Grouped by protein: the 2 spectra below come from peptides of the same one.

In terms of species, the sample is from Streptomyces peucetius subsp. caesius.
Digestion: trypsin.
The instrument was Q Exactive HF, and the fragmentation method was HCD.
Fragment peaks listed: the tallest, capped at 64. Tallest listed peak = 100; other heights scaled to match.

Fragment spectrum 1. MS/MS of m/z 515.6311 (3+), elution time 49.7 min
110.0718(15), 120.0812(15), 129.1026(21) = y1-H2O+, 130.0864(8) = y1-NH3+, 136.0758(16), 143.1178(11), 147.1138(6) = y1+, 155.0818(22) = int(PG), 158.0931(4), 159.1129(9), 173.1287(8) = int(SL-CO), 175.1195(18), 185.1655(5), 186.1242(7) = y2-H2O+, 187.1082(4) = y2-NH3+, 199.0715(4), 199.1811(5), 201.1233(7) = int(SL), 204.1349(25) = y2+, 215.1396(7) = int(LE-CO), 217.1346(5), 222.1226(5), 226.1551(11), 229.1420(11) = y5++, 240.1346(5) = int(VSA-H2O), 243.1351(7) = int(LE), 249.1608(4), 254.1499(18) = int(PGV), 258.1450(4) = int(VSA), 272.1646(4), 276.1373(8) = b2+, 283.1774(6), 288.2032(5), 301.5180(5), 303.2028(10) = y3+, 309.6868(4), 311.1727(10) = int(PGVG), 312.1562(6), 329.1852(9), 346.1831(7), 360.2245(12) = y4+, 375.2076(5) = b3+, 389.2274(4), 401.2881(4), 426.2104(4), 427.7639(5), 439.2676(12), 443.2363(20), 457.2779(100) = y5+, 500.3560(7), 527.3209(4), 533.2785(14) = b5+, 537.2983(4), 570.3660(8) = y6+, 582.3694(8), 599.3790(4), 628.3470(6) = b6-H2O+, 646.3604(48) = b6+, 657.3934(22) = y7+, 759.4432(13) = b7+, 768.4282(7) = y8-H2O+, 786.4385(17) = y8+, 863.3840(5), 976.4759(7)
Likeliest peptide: M(+15.99)KVSALLESLPGVGK
Estimated confidence: high, 99%

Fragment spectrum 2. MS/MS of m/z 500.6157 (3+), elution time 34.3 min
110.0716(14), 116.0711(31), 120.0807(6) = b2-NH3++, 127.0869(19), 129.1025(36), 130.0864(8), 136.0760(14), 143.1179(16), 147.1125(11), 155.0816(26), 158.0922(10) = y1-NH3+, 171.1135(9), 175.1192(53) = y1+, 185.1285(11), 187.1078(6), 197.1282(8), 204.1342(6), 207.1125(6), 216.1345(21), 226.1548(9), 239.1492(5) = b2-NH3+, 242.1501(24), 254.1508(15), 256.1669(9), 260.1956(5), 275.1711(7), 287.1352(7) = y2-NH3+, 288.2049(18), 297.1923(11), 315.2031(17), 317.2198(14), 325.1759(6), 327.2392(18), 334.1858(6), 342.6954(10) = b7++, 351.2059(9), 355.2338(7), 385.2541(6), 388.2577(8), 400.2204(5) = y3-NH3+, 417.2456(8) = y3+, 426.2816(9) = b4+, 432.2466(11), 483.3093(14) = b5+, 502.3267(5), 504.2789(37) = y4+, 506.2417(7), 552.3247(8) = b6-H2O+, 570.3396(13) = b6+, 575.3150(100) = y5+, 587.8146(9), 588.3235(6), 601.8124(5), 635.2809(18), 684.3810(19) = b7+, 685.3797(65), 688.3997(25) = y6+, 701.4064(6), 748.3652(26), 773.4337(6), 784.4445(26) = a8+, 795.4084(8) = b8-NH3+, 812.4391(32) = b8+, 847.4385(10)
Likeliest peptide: VRGLGSNQIASLER
Estimated confidence: high, 99%

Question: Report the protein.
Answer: Integration host factor (OGH68_06040, A0ABY6I266).

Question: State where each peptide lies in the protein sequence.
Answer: MKVSALLESLPGVGK (55-69), VRGLGSNQIASLER (87-100).

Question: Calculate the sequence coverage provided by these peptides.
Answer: 27% of the sequence (29 out of 107 residues).